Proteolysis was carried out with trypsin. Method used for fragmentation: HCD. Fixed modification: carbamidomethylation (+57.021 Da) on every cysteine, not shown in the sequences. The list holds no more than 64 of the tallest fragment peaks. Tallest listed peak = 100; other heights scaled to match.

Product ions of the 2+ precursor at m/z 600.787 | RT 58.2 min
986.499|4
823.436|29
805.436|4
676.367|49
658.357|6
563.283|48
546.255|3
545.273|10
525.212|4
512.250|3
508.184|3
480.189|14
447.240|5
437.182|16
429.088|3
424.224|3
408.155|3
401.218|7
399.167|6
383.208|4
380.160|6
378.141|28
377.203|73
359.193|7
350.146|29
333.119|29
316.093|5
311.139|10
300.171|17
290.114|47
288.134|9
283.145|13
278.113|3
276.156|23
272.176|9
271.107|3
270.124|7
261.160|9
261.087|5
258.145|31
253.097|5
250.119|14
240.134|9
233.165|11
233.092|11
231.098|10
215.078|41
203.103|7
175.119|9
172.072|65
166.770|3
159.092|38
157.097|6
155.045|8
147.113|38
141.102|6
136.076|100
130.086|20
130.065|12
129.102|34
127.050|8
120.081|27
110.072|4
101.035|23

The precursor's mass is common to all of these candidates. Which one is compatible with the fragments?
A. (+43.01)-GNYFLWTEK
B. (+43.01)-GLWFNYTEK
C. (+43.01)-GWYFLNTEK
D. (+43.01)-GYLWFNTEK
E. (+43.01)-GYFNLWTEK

A.

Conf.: 99%
What each peak is: 147.113 [y1]; 276.156 [y2]; 377.203 [y3]; 563.283 [y4]; 676.367 [y5]; 823.436 [y6]; 986.499 [y7]; 101.035 [b1]; 215.078 [b2]; 378.141 [b3]; 525.212 [b4]; 129.102 [y1-H2O]; 130.086 [y1-NH3]; 258.145 [y2-H2O]; 359.193 [y3-H2O]; 545.273 [y4-H2O]; 546.255 [y4-NH3]; 658.357 [y5-H2O]; 508.184 [b4-NH3]; 350.146 [a3]; 203.103 [int(TE-CO)]; 231.098 [int(TE)]; 233.165 [int(FL-CO)]; 250.119 [int(NY-CO)]; 261.160 [int(FL)]; 270.124 [int(WT-H2O)]; 272.176 [int(LW-CO)]; 278.113 [int(NY)]; 283.145 [int(YF-CO)]; 288.134 [int(WT)]; 300.171 [int(LW)]; 311.139 [int(YF)]; 383.208 [int(LWT-H2O)]; 401.218 [int(LWT)]; 424.224 [int(YFL)]; 447.240 [int(FLW)]; 120.081 [imm(F)]; 136.076 [imm(Y)]; 159.092 [imm(W)]